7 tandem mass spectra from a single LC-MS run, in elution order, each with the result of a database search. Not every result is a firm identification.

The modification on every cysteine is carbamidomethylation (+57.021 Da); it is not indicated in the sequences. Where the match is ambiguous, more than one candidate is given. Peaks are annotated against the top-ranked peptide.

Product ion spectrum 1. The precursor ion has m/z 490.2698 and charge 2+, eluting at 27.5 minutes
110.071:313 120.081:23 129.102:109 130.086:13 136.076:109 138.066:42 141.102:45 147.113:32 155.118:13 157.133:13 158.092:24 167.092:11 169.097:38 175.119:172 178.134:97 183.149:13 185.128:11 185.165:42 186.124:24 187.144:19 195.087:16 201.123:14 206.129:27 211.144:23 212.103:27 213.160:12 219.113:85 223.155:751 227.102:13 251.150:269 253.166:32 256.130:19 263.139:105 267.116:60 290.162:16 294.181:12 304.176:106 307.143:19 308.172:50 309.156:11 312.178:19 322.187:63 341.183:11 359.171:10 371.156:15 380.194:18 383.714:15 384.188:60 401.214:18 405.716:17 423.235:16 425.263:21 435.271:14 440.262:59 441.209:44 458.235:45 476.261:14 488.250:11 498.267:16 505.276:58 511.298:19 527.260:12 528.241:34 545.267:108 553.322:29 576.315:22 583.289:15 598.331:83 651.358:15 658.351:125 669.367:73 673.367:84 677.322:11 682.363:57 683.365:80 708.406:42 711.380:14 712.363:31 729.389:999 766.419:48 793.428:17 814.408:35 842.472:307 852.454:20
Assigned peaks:
- 175.119: y(1) +R
- 401.214: y(3) +PE
- 458.235: y(4) +G
- 545.267: y(5) +S
- 658.351: y(6) +L
- 729.389: y(7) +A
- 842.472: y(8) +I
- 251.150: b(2) +HI
- 322.187: b(3) +A
- 435.271: b(4) +L
- 158.092: y(1)-NH3
- 384.188: y(3)-NH3
- 441.209: y(4)-NH3
- 527.260: y(5)-H2O
- 528.241: y(5)-NH3
- 711.380: y(7)-H2O
- 712.363: y(7)-NH3
- 304.176: b(3)-H2O
- 223.155: a(2)
- 157.133: internal IA-CO
- 185.128: internal IA
- 201.123: internal LS
- 227.102: internal PE
- 371.156: internal SGPE
- 110.071: Imm-H
Leading candidate: HIALSGPER [near certain, 99%]
Modifications: none; Calculated monoisotopic mass: 978.5247 Da; Precursor mass error: +0.4 ppm; Matched intensity: 63%; Species: Homo sapiens

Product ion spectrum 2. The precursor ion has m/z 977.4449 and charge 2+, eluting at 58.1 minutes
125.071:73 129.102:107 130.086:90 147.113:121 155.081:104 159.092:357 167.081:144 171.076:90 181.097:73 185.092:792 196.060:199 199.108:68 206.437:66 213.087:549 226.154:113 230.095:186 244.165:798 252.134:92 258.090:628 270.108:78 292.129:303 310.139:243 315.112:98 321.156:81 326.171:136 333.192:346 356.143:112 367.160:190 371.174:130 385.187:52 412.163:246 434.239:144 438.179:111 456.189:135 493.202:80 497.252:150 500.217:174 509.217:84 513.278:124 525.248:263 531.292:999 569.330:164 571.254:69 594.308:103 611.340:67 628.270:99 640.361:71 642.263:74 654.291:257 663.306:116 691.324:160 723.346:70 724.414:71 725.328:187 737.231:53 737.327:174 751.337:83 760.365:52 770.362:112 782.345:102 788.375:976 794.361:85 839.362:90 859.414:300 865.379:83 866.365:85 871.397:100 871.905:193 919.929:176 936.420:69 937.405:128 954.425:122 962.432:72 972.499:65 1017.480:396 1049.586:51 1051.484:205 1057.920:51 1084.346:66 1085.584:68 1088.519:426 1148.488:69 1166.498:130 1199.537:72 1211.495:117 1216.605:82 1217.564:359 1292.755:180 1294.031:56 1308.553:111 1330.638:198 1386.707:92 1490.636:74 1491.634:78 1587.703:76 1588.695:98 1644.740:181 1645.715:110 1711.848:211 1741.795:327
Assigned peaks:
- 147.113: y(1) +K
- 333.192: y(2) +W
- 434.239: y(3) +T
- 531.292: y(4) +P
- 691.324: y(5) +C
- 788.375: y(6) +P
- 859.414: y(7) +A
- 1017.480: y(9) +GT
- 1088.519: y(10) +A
- 1217.564: y(11) +E
- 1330.638: y(12) +L
- 794.361: y(14)++ +PC
- 1644.740: y(15) +G
- 1741.795: y(16) +P
- 871.397: y(16)++
- 919.929: y(17)++ +P
- 213.087: b(2) +DP
- 310.139: b(3) +P
- 367.160: b(4) +G
- 737.327: b(7) +PCL
- 866.365: b(8) +E
- 937.405: b(9) +A
- 129.102: y(1)-H2O
- 130.086: y(1)-NH3
- 513.278: y(4)-H2O
- 770.362: y(6)-H2O
- 1199.537: y(11)-H2O
- 292.129: b(3)-H2O
- 185.092: a(2)
- 155.081: internal PG
- 181.097: internal PT-H2O
- 199.108: internal PT
- 230.095: internal PC-CO
- 252.134: internal PPG
- 258.090: internal PC
- 315.112: internal GPC
- 371.174: internal PCL
- 385.187: internal PTW
- 412.163: internal PGPC
- 456.189: internal PCPT
- 500.217: internal PCLE
- 509.217: internal PPGPC
- 525.248: internal PGPCL
- 571.254: internal PCLEA
- 628.270: internal PCLEAG
- 654.291: internal PGPCLE
- 159.092: Imm-W
- 871.905: y(16)++ 13C
Leading candidate: DPPGPCLEAGTAPCPTWK [near certain, 99%]
Modifications: only the fixed ones; Calculated monoisotopic mass: 1952.8761 Da; Precursor mass error: -0.4 ppm; Matched intensity: 66%; Species: Homo sapiens

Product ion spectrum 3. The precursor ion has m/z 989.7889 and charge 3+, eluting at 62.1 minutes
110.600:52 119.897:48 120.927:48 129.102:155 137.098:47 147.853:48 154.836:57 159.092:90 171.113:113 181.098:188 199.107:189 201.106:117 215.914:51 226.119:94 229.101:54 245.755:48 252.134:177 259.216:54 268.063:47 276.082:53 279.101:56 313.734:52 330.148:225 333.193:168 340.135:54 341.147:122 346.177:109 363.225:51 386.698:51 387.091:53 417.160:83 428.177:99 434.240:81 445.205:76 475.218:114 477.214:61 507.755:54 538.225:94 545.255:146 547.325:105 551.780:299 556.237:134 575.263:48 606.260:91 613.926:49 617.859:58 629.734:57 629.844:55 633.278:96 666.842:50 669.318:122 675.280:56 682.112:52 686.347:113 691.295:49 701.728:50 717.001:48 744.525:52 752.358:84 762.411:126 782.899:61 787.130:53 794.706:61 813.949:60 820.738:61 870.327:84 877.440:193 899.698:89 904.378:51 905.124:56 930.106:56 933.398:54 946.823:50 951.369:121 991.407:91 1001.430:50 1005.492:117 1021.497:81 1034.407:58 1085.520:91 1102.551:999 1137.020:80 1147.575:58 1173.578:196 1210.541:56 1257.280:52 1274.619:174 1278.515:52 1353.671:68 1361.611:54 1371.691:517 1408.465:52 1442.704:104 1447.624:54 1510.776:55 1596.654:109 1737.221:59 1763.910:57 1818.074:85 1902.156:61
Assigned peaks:
- 333.193: y(2) +WK
- 434.240: y(3) +T
- 547.325: y(4) +L
- 762.411: y(6) +SQ
- 877.440: y(7) +N(+0.98)
- 1005.492: y(8) +Q
- 1102.551: y(9) +P
- 551.780: y(9)++
- 1173.578: y(10) +A
- 1274.619: y(11) +T
- 1371.691: y(12) +P
- 686.347: y(12)++
- 1442.704: y(13) +A
- 229.101: b(2) +MP
- 330.148: b(3) +T
- 477.214: b(4) +F
- 606.260: b(5) +E
- 951.369: b(8) +SEE
- 1596.654: b(14)
- 933.398: b(17)++ +PTA
- 129.102: y(1)-H2O
- 1085.520: y(9)-NH3
- 1353.671: y(12)-H2O
- 1361.611: y(24)-NH3++
- 675.280: b(6)-H2O
- 1034.407: b(9)-H2O
- 1278.515: b(11)-NH3
- 201.106: a(2)
- 171.113: internal PT-CO
- 181.098: internal PT-H2O
- 199.107: internal PT
- 226.119: internal PQ
- 341.147: internal PQN(+0.98)
- 346.177: internal PTF
- 417.160: internal DTEA
- 428.177: internal PQN(+0.98)S
- 475.218: internal PTFE
- 556.237: internal PQN(+0.98)SQ
- 669.318: internal PQN(+0.98)SQL
- 691.295: internal PTFESE
- 159.092: Imm-W
Leading candidate: MPTFESEETKDTEAPTAPQN(+0.98)SQLTWK [very likely, 95%]
Modifications: deamidation on N20; Calculated monoisotopic mass: 2966.3491 Da; Precursor mass error: -1.4 ppm; Matched intensity: 62%; Species: Homo sapiens

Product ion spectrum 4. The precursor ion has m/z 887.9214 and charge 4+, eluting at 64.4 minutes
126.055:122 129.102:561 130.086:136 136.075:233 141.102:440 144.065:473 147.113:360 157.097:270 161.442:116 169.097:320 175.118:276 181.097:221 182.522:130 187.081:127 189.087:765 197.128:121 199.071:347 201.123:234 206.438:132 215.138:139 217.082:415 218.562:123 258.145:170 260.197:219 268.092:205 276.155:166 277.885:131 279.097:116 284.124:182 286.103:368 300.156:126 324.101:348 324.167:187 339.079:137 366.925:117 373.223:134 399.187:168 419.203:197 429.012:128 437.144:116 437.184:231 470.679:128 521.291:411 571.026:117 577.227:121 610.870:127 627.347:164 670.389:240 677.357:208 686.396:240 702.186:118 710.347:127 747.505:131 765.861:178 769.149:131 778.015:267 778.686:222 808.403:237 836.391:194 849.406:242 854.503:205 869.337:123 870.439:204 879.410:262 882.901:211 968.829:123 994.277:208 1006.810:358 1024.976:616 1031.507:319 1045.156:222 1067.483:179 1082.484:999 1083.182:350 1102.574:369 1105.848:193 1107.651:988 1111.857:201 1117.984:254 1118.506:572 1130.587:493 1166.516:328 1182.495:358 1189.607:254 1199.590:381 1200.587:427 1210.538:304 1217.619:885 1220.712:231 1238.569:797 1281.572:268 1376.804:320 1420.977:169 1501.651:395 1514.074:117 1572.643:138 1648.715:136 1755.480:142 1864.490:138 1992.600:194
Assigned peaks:
- 147.113: y(1) +K
- 260.197: y(2) +L
- 521.291: y(5) +SSS
- 879.410: y(8) +DQD
- 1024.976: y(19)++
- 1082.484: y(20)++ +N(+0.98)
- 1117.984: y(21)++ +A
- 1166.516: y(22)++ +P
- 778.015: y(22)+++
- 217.082: b(2) +DT
- 1031.507: b(9)
- 1130.587: b(10) +V
- 1217.619: b(11) +S
- 129.102: y(1)-H2O
- 130.086: y(1)-NH3
- 199.071: b(2)-H2O
- 286.103: b(3)-H2O
- 399.187: b(4)-H2O
- 1199.590: b(11)-H2O
- 1200.587: b(11)-NH3
- 189.087: a(2)
- 284.124: internal PAN(+0.98)
- 419.203: internal DFR
Leading candidate: DTSLDFRPVVSPAN(+0.98)GVEGVRVDQDDDQDSSSLK [likely, 80%] / DTSLDFRPVVSPANGVEGVRVDQ(+0.98)DDDQDSSSLK [long shot, 10%]
The doubt is over which residue is modified.
Species: Homo sapiens

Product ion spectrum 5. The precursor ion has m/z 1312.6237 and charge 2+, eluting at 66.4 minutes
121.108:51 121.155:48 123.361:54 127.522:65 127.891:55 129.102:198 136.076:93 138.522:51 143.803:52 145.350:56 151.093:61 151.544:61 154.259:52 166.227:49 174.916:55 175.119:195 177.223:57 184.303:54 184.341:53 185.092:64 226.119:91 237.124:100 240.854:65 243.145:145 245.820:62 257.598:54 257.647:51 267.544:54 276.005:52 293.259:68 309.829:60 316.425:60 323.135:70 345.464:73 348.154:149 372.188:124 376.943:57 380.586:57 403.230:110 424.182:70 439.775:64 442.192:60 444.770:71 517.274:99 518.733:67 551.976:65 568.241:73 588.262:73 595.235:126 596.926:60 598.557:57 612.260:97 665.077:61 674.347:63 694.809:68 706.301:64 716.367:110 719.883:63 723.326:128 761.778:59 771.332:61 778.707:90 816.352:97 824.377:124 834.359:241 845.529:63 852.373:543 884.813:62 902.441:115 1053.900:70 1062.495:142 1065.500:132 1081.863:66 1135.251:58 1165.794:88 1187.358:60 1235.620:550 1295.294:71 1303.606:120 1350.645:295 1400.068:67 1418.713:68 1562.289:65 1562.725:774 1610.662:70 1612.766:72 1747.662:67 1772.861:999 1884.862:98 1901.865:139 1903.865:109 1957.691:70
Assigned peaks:
- 175.119: y(1) +R
- 403.230: y(3) +LD
- 517.274: y(4) +N
- 716.367: y(6) +QA
- 902.441: y(7) +W
- 1235.620: y(10) +GIY
- 1350.645: y(11) +D
- 1562.725: y(13) +PD
- 1772.861: y(15) +PI
- 595.235: b(5)
- 723.326: b(6) +K
- 852.373: b(7) +E
- 1884.862: y(16)-NH3
- 348.154: b(3)-H2O
- 706.301: b(6)-NH3
- 834.359: b(7)-H2O
- 237.124: a(2)
- 824.377: a(7)
- 1303.606: p-H2O++
- 243.145: internal NK
- 372.188: internal NKE
- 136.076: Imm-Y
Leading candidate: YTTDNKEPIPDDGIYWQANLDR [near certain, 99%]
Modifications: none; Calculated monoisotopic mass: 2623.2191 Da; Precursor mass error: +5.3 ppm; Matched intensity: 52%; Species: Homo sapiens

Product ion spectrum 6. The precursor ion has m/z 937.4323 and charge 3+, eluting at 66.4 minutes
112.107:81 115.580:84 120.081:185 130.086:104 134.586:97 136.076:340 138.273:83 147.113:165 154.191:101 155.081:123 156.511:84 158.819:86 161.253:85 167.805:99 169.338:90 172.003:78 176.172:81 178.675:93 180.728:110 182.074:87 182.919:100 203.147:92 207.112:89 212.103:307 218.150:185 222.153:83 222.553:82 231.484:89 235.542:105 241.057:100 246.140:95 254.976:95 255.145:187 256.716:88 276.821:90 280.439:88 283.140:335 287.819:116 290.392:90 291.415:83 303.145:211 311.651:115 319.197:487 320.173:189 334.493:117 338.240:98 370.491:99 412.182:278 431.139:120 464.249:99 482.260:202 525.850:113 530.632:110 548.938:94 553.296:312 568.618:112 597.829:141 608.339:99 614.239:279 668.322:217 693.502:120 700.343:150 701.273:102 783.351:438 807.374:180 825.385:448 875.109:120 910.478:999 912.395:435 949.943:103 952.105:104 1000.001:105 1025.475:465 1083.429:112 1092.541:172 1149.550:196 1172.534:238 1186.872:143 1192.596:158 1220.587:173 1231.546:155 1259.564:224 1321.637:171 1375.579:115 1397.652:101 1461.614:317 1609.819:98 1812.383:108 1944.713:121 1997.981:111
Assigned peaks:
- 147.113: y(1) +K
- 218.150: y(2) +A
- 319.197: y(3) +T
- 482.260: y(4) +Y
- 553.296: y(5) +A
- 668.322: y(6) +D
- 783.351: y(7) +D
- 912.395: y(8) +E
- 1025.475: y(9) +L
- 1172.534: y(10) +F
- 1259.564: y(11) +S
- 1461.614: y(13) +SD
- 320.173: b(2) +YR
- 825.385: b(7)
- 1092.541: b(10) +LPG
- 1149.550: b(11) +G
- 1220.587: b(12) +A
- 949.943: b(18)++
- 130.086: y(1)-NH3
- 464.249: y(4)-H2O
- 303.145: b(2)-NH3
- 807.374: b(7)-H2O
- 155.081: internal PG
- 212.103: internal PGG
- 283.140: internal PGGA
- 412.182: internal PGGAE
- 431.139: internal EDDA
- 120.081: Imm-F
- 136.076: Imm-Y
Leading candidate: YRPTYGSLPGGAESDSFLEDDAYTAK [near certain, 99%]
Modifications: none; Calculated monoisotopic mass: 2809.2719 Da; Precursor mass error: +1.1 ppm; Matched intensity: 49%; Species: Homo sapiens

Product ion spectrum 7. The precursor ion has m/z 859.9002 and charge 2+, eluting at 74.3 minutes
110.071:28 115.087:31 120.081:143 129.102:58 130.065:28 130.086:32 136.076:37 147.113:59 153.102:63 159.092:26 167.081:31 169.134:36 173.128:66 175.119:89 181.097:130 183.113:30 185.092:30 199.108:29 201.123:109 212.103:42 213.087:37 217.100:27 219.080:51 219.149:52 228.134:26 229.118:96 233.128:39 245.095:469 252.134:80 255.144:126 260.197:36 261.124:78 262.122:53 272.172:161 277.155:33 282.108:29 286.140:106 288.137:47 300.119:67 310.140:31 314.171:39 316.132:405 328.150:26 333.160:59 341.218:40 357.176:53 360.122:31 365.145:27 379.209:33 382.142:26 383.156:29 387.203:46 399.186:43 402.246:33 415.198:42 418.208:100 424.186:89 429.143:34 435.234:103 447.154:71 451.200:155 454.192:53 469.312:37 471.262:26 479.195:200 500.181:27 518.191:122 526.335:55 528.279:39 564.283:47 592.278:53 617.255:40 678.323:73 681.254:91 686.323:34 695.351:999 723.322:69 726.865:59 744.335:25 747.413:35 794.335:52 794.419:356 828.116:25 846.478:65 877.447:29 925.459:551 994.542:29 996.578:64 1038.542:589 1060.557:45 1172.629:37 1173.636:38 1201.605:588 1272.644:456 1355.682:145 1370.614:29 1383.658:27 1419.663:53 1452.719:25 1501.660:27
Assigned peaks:
- 175.119: y(1) +R
- 272.172: y(2) +P
- 435.234: y(3) +Y
- 695.351: y(5) +PY
- 794.419: y(6) +V
- 925.459: y(7) +M
- 1038.542: y(8) +L
- 1201.605: y(9) +Y
- 1272.644: y(10) +A
- 300.119: b(3) +SDP
- 447.154: b(4) +M(+15.99)
- 518.191: b(5) +A
- 681.254: b(6) +Y
- 794.335: b(7) +L
- 255.144: y(2)-NH3
- 418.208: y(3)-NH3
- 678.323: y(5)-NH3
- 1355.682: y(11)-CH4SO
- 282.108: b(3)-H2O
- 383.156: b(4)-CH4SO
- 429.143: b(4)-H2O
- 454.192: b(5)-CH4SO
- 500.181: b(5)-H2O
- 617.255: b(6)-CH4SO
- 185.092: internal DP-CO
- 213.087: internal DP
- 217.100: internal PM(+15.99)-CO
- 219.080: internal M(+15.99)A
- 233.128: internal PY-CO
- 245.095: internal PM(+15.99)
- 261.124: internal PY
- 277.155: internal YL
- 316.132: internal PM(+15.99)A
- 360.122: internal DPM(+15.99)
- 382.142: internal M(+15.99)AY
- 424.186: internal PYY
- 479.195: internal PM(+15.99)AY
- 592.278: internal PM(+15.99)AYL
- 723.322: internal PM(+15.99)AYLM
- 136.076: Imm-Y
Leading candidate: SDPM(+15.99)AYLMVPYYPR [near certain, 99%]
Modifications: oxidation on M4; Calculated monoisotopic mass: 1717.7844 Da; Precursor mass error: +0.8 ppm; Matched intensity: 69%; Species: Homo sapiens

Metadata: The material is from Homo sapiens. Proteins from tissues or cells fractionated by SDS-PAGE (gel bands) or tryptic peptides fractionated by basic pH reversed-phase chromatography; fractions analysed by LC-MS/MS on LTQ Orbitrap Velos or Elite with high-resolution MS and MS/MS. Peptides were produced with trypsin as the protease. Which fragmentation method? HCD.